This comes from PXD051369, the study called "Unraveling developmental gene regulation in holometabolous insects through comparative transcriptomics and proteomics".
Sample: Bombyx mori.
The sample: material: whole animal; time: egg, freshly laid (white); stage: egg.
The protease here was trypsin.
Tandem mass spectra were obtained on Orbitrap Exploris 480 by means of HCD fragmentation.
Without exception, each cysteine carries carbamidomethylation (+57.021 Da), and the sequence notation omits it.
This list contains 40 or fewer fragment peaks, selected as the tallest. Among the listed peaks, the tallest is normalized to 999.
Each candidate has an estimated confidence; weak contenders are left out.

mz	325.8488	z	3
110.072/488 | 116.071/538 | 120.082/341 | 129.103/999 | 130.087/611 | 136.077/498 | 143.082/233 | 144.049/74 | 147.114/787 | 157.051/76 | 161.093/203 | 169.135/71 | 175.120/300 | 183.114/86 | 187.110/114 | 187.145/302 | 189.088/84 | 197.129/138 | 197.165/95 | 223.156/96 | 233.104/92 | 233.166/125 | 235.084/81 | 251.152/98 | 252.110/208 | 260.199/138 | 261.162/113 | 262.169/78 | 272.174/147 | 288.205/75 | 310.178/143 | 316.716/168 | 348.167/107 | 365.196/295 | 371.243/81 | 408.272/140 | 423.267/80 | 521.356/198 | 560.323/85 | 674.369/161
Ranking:
#1 STLNHIYK [99%]
PTMs: none | Chemical formula: C44H70N12O13 | Error: +6.2 ppm | Explained intensity: 51% | Cleavages seen: 6 of 7 | Protein: Protein odr-4 homolog (A0A8R2AP65) | Taxon: Bombyx mori | Measured neutral mass: 974.525 Da
Ion assignments: 129.10: y1-18, 147.11: y1, 130.09: y1-17, 136.08: imm(Y), 110.07: imm(H), 365.20: internal-LNH, 161.09: a2, 674.37: y5, 310.18: y2, 560.32: y4, 189.09: b2, 423.27: y3